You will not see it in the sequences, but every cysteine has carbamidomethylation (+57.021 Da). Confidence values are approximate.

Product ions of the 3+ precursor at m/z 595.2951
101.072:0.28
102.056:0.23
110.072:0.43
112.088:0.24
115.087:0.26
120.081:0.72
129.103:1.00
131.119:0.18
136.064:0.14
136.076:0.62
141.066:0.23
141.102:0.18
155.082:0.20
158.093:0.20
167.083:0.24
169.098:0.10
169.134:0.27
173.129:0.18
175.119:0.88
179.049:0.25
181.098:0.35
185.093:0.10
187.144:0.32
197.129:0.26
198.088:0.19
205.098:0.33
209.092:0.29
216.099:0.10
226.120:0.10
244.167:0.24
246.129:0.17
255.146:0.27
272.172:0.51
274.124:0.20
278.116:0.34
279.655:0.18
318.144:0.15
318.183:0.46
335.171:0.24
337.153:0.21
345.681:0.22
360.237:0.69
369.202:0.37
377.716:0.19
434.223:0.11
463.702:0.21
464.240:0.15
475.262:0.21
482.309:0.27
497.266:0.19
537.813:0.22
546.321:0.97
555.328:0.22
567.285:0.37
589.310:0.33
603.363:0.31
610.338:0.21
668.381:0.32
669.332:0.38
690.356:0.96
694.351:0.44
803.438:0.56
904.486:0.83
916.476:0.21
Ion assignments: y6 at 690.36; y1 at 175.12; y8 at 904.49; y3 at 360.24; y7 at 803.44; b7-H3PO4 at 669.33; y5 at 589.31; imm(Q) at 101.07; imm(R-NH3) at 112.09; b7-H3PO4++ at 335.17; b2-H3PO4 at 141.07; y6++ at 345.68; y4 at 475.26; y1-NH3 at 158.09; b3-H3PO4 at 198.09
Proposed sequence: GT(ph)GKTNQITITNDKGR
Conf.: 65%
Competing matches: GTGKT(ph)NQITITNDKGR (confidence 35%)
The fragments leave the site open.
Measured neutral mass: 1782.863 Da

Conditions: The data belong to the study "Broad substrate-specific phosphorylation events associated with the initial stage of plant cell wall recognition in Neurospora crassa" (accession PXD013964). Species: Neurospora crassa. Experimental condition: strain: FGSC 2489; genotype: wild type; medium: Vogel's salts, pre-grown on 2% sucrose; treatment: no carbon; time: 1 hour; extract: IMAC phosphopeptide enrichment. The measurements were made on Q Exactive.